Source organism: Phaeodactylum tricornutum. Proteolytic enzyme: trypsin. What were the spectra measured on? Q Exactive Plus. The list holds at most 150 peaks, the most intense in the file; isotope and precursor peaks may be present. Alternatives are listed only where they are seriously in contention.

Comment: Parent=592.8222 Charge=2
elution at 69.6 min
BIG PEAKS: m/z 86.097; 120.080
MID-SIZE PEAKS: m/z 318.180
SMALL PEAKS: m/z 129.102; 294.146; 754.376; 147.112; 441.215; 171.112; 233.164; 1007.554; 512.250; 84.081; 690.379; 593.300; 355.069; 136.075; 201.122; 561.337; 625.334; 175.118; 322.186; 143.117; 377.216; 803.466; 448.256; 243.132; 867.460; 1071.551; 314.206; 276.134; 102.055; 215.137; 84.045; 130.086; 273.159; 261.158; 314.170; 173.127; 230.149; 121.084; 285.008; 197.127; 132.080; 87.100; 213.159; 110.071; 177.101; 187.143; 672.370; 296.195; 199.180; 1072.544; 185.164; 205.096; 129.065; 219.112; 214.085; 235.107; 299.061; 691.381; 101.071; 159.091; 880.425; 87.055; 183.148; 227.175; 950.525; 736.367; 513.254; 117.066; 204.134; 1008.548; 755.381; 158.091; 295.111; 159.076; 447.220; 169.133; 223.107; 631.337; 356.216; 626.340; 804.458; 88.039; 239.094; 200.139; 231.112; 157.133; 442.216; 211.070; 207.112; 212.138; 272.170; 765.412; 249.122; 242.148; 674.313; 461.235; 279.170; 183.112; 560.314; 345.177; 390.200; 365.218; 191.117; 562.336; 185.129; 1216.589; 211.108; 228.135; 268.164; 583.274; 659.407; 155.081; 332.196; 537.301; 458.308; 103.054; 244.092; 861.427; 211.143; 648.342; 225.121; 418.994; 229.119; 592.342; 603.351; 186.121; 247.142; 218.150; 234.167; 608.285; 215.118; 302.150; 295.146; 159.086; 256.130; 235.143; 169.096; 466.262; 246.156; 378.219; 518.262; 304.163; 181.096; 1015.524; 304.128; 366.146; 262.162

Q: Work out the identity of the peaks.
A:
* 147.112 = y1
* 294.146 = y2
* 441.215 = y3
* 512.250 = y4
* 625.334 = y5
* 754.376 = y6
* 867.460 = y7
* 1071.551 = y9
* 171.112 = b2
* 318.180 = b3
* 129.102 = y1-H2O
* 130.086 = y1-NH3
* 230.149 = y2-CH4SO
* 276.134 = y2-H2O
* 377.216 = y3-CH4SO
* 448.256 = y4-CH4SO
* 561.337 = y5-CH4SO
* 690.379 = y6-CH4SO
* 736.367 = y6-H2O
* 803.466 = y7-CH4SO
* 950.525 = y8-CH4SO
* 1007.554 = y9-CH4SO
* 143.117 = a2
* 157.133 = int. LA-CO
* 177.101 = int. GF-CO
* 185.129 = int. LA
* 191.117 = int. AF-CO
* 205.096 = int. GF
* 215.137 = int. LE-CO
* 219.112 = int. AF
* 225.121 = int. LE-H2O
* 233.164 = int. FL-CO
* 243.132 = int. LE
* 261.158 = int. FL
* 295.111 = int. FM[Oxidation]
* 314.170 = int. ELA
* 332.196 = int. LAF
* 356.216 = int. LEL
* 366.146 = int. AFM[Oxidation]
* 390.200 = int. FLE
* 447.220 = int. GFLE
* 461.235 = int. ELAF
* 84.045 = Imm-E-H2O
* 84.081 = Imm-K-NH3
* 86.097 = Imm-L/I
* 102.055 = Imm-E
* 120.080 = Imm-F
* 87.100 = Imm-L/I isotope
* 121.084 = Imm-F isotope
* 234.167 = int. FL-CO isotope
* 262.162 = int. FL isotope
* 378.219 = y3-CH4SO isotope
* 442.216 = y3 isotope
* 513.254 = y4 isotope
* 562.336 = y5-CH4SO isotope
* 626.340 = y5 isotope
* 691.381 = y6-CH4SO isotope
* 755.381 = y6 isotope
* 1008.548 = y9-CH4SO isotope

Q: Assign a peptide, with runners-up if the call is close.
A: IGFLELAFM[Oxidation]K, 0.99

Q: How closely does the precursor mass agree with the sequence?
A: The deviation from the calculated m/z of 592.8228 is -1.1 ppm.

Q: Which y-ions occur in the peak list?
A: y1, y2, y3, y4, y5, y6, y7 and y9.